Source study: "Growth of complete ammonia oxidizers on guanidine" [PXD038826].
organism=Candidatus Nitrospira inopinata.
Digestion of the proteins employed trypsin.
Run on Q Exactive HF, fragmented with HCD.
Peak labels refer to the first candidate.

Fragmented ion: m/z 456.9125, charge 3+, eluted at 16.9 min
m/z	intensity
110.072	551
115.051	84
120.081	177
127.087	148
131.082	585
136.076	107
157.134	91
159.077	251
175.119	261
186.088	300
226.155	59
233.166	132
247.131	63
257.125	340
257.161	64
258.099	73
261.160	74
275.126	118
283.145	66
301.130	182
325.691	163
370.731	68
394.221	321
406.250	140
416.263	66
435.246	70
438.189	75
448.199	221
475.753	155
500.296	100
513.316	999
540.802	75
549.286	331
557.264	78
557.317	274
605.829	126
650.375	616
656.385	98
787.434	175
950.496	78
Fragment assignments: {"y4": 513.316, "y5": 650.375, "a2": 131.082, "H immonium": 110.072, "y8 2+": 549.286, "y6 2+": 394.221, "y1": 175.119, "b2": 159.077, "internal-FYH": 448.199, "internal-YH": 301.130, "F immonium": 120.081, "y6": 787.434, "y5 2+": 325.691, "y7 2+": 475.753, "internal-IF-CO": 233.166, "y9 2+": 605.829, "internal-HH": 275.126, "Y immonium": 136.076, "y7": 950.496, "internal-YHH": 438.189, "internal-IF": 261.160, "y3": 416.263, "y4 2+": 257.161, "internal-HH-CO": 247.131}
First choice: SAIFYHHPLQR
Match confidence: near certain
Other possibilities: none found
Molecular formula: C64H93N19O15
Calculated monoisotopic mass: 1367.7099 Da
Error: +4.2 ppm
Intensity explained: 74%
Bond coverage: 8 of 10
Protein: Peptide methionine sulfoxide reductase MsrA (msrA, A0A0S4KV81)
Organism: Candidatus Nitrospira
Neutral mass: 1367.716 Da
Order not fixed by the main ion series: S1-A2, L9-Q10